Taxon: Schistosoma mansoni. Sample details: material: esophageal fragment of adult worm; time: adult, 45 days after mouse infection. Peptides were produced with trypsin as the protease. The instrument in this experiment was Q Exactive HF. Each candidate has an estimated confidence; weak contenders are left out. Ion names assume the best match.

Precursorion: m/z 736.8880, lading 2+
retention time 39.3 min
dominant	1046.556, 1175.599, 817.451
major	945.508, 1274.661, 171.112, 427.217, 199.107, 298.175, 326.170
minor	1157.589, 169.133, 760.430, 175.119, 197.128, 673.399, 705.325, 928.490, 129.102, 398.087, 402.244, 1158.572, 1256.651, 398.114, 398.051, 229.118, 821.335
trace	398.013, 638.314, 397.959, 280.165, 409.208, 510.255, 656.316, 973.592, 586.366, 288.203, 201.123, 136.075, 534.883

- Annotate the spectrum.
  y1 at 175.119 | y2 at 288.203 | y3 at 402.244 | y5 at 586.366 | y6 at 673.399 | y7 at 760.430 | y8 at 817.451 | y9 at 945.508 | y10 at 1046.556 | y11 at 1175.599 | y12 at 1274.661 | b2 at 199.107 | b3 at 298.175 | b4 at 427.217 | y9-NH3 at 928.490 | y11-H2O at 1157.589 | y11-NH3 at 1158.572 | y12-H2O at 1256.651 | b3-H2O at 280.165 | b4-H2O at 409.208 | b5-H2O at 510.255 | b6-H2O at 638.314 | a2 at 171.112 | PV-CO internal at 169.133 | PV internal at 197.128 | VE-CO internal at 201.123 | VE internal at 229.118 | PVE internal at 326.170

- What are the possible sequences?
  TPVETQGSSALNLR 0.99

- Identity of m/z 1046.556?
  m/z: 1046.556 | Ion: y10 | Description: the last 10 residues (TQGSSALNLR), charge 1+

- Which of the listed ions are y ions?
  y1, y2, y3, y5, y6, y7, y8, y9, y10, y11 and y12.

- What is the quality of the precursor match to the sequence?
  Since the calculated m/z is 736.8888, the error works out to -1.1 ppm.

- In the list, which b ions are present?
  b2, b3 and b4.